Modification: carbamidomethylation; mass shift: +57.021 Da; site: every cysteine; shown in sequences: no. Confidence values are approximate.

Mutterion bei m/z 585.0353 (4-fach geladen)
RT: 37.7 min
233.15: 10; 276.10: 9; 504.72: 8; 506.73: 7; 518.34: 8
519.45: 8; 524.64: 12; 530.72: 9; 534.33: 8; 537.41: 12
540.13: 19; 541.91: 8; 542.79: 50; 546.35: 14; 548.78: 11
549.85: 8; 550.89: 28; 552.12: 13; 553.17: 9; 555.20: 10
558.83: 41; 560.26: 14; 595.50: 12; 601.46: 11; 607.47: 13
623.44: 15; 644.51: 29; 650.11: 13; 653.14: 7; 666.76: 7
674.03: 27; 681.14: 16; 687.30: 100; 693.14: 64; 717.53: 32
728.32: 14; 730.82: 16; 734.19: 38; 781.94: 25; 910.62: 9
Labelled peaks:
y17+++	693.14
y9++	558.83
y12++	717.53
y11++	674.03
y18+++	730.82
y10++	623.44
y15+++ or b15+++	607.47
a2	233.15
y2	276.10
y15++ or b15++	910.62
Best candidate: M[Oxidation]IQEEKESTELRAEEIETR (confidence 99%)
Modified residues: oxidation on M1
Formula: C95H161N27O39S
Calculated mass: 2336.1166 Da
Precursor mass error: -1.9 ppm
Bonds covered: 7 of 18
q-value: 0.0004
Neutral mass: 2336.112 Da

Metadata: Species in the dataset: Mus musculus and Rattus norvegicus. Brain or neuron membrane fractions solubilized in CL-91, affinity-purified, run briefly on SDS-PAGE, lanes cut in two sections, in-gel trypsin digest; nanoLC C18, acetic acid/acetonitrile gradient, Orbitrap Elite (CID top10) or Q Exactive HF-X (HCD top25), positive mode. The sample: material: brain membrane fraction; treatment: affinity purification with anti-NRX1A; method: Orbitrap Elite, CID top10. The proteins had been digested by trypsin. Method used for fragmentation: CID. Low-resolution MS/MS; allow 0.5 m/z on fragment masses.